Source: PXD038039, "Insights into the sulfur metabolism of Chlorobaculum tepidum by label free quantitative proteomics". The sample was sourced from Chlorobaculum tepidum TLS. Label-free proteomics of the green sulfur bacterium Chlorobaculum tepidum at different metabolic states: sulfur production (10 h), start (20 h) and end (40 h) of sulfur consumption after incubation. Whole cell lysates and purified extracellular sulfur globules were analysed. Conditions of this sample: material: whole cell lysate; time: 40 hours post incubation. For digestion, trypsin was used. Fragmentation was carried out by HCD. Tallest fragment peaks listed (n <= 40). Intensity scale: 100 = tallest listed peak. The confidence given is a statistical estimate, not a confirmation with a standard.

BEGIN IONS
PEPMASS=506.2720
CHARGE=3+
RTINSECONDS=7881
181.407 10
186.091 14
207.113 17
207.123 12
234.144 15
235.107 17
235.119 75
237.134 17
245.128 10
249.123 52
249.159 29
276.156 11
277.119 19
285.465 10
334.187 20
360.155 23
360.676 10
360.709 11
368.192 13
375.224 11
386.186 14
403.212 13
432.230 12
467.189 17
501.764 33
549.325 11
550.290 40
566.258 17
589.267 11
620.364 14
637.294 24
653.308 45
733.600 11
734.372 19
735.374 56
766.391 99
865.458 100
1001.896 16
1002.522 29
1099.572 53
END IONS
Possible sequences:
1. DVHDVALFATTLSK: 90%
Calculated monoisotopic mass: 1515.7933 Da
Precursor mass error: +0.6 ppm
Share of listed intensity explained: 10%
Bonds covered: 6 of 13
Protein: NAD(P)-binding domain-containing protein (CT0483, Q8KF49)
Protein positions: 254-267
Observed mass: 1515.794 Da
Order taken from the database: D1-D4, L7-F8, T10-L12, S13-K14
Explained peaks: [(234.144, "y2"), (467.189, "b4"), (549.325, "y5"), (566.258, "b5"), (620.364, "y6"), (637.294, "b6")]
Probable second peptide in the scan: AAYLPHVLSYPMR (3+, m/z 506.60): y3 403.212, y5 653.308, y6 766.391, y7 865.458, y8 1002.522, y9 1099.572